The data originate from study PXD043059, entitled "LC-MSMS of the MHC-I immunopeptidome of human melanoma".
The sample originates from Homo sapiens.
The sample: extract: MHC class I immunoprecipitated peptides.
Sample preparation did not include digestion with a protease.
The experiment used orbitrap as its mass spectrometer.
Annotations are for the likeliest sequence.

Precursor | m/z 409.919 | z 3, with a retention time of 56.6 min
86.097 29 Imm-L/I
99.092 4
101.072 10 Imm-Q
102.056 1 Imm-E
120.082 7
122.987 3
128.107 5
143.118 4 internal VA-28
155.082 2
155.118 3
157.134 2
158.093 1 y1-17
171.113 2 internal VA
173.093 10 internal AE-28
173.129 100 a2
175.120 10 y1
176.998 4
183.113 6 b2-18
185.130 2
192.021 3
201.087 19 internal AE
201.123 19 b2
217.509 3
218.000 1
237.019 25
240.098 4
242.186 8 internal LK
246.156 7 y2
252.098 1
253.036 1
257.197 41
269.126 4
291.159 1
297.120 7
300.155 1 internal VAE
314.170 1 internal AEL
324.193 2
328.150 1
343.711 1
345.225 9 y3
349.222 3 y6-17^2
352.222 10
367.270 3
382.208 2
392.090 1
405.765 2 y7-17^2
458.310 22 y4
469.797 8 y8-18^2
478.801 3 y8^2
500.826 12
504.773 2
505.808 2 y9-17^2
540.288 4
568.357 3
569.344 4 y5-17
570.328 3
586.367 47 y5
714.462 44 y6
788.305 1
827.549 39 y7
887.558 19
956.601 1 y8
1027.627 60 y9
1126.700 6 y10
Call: TVAELKQLVAR (very high)
Mods: none; Explained intensity: 72%; Observed mass: 1226.735 Da; Order not fixed by the main ion series: none